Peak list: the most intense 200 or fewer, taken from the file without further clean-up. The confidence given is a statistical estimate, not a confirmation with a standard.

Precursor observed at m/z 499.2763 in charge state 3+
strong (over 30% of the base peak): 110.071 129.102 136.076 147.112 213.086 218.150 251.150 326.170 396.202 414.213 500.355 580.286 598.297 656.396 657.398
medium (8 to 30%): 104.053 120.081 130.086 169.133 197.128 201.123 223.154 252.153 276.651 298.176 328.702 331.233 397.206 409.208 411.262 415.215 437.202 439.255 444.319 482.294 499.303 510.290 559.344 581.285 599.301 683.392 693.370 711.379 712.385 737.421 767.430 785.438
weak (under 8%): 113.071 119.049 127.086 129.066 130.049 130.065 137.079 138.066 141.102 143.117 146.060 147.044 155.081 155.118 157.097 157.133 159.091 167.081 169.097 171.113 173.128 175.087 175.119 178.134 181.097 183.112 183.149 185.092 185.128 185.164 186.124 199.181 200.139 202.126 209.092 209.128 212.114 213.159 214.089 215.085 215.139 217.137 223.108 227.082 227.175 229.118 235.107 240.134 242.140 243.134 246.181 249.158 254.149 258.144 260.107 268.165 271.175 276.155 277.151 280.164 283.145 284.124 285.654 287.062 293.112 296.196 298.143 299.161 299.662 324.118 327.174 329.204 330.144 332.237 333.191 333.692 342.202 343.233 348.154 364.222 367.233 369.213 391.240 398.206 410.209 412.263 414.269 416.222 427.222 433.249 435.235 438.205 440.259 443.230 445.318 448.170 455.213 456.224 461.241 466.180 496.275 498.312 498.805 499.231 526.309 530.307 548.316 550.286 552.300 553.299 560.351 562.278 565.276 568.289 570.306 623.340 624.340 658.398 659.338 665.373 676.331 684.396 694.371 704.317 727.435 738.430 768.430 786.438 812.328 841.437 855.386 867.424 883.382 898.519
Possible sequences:
  HLYPSIEPDIIAK | near certain, 99%
Calculated monoisotopic mass: 1494.8082 Da
Error: -0.8 ppm
Explained intensity: 72%
Cleavages seen: 10 of 12
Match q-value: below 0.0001
Species: Saccharomyces cerevisiae
Precursor neutral mass: 1494.807 Da
Assignments: 110.071 imm. H; 129.102 y1-H2O; 130.086 y1-NH3; 136.076 imm. Y; 137.079 imm. Y 13C; 147.112 y1; 157.097 internal PS-CO; 157.133 internal IA-CO; 167.081 internal PS-H2O; 185.092 internal PS; 185.128 internal IA; 199.181 internal II-CO; 200.139 y2-H2O; 201.123 y2-NH3; 202.126 y2-NH3 13C; 213.086 internal PD; 214.089 internal PD 13C; 215.139 internal IE-CO; 218.150 y2; 223.154 a2; 227.175 internal II; 229.118 internal DI; 243.134 internal IE; 251.150 b2; 252.153 b2 13C; 280.164 internal PSI-H2O; 298.176 internal PSI; 326.170 internal PDI; 327.174 internal PDI 13C; 328.702 y6++; 329.204 y6++ 13C; 330.144 internal YPS-H2O; 331.233 y3; 332.237 y3 13C; 342.202 internal DII; 348.154 internal YPS; 396.202 b3-H2O; 397.206 b3-H2O 13C; 398.206 b3-H2O 13C2; 414.213 b3; 415.215 b3 13C; 416.222 b3 13C2; 439.255 internal PDII; 440.259 internal PDII 13C; 444.319 y4; 445.318 y4 13C; 455.213 internal IEPD; 461.241 internal LYPS; 510.290 internal PDIIA; 559.344 y5; 560.351 y5 13C; 570.306 a5; 580.286 b5-H2O; 581.285 b5-H2O 13C; 598.297 b5; 599.301 b5 13C; 623.340 y11++; 656.396 y6; 657.398 y6 13C; 658.398 y6 13C2; 693.370 b6-H2O; 694.371 b6-H2O 13C; 711.379 b6; 712.385 b6 13C; 767.430 y7-H2O; 768.430 y7-H2O 13C; 785.438 y7; 786.438 y7 13C; 898.519 y8

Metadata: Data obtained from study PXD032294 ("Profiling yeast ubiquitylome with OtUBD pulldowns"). Sample source (organism): Saccharomyces cerevisiae. Recorded for this sample: material: whole cell lysate, affinity pulldown eluate; medium: YPD; time: mid-exponential phase. Protease: trypsin. Run on Q Exactive.